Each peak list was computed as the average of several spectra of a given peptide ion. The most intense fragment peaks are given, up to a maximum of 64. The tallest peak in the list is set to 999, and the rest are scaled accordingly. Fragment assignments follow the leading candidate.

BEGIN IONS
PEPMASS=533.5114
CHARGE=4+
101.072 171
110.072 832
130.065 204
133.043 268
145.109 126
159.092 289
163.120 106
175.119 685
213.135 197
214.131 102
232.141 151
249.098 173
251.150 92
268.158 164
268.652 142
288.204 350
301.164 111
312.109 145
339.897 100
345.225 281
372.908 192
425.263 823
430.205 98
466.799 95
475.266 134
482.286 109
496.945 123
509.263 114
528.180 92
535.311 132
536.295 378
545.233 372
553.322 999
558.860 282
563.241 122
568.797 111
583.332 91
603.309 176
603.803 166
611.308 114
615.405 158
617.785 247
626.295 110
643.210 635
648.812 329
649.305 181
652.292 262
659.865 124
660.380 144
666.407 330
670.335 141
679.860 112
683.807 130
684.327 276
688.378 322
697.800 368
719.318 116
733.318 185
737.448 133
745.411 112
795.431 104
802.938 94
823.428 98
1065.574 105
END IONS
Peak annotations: y(1) (175.119), y(2) (288.204), y(3) (425.263), y(3)^2+ (213.135), y(4) (553.322), y(5) (666.407), y(6) (737.448), y(9) (1065.574), y(11)^2+ (659.865), y(12)^2+ (688.378), y(13)^3+ (496.945), b(1) (232.141), b(3) (528.180), b(4) (643.210), b(10)^2+ (617.785), b(11)^2+ (697.800), b(12)^2+ (733.318), y(4)-18 (535.311), y(4)-17 (536.295), y(4)-17^2+ (268.652), y(12)-17^2+ (679.860), b(2)-98 (301.164), b(3)-98 (430.205), b(4)-98 (545.233), b(10)-98^2+ (568.797), b(11)-98^2+ (648.812), b(12)-98^2+ (684.327), int(HL) (251.150), immonium Q (101.072), immonium H (110.072), immonium C(cam) (133.043), cleaved tag (145.109), b(11)-98^2+ 13C (649.305)
Candidate peptides: {"(itraq4)-SS(ph)EDLGPRPAC(cam)ALQHLR": "moderate", "(itraq4)-S(ph)SEDLGPRPAC(cam)ALQHLR": "very low"}
Too few site-determining ions to place the modification firmly.
From protein: SH2B adapter protein 3 (Sh2b3, O09039); Species: Mus musculus

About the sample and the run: Sampled organism(s): Mus musculus. These are HCD spectra.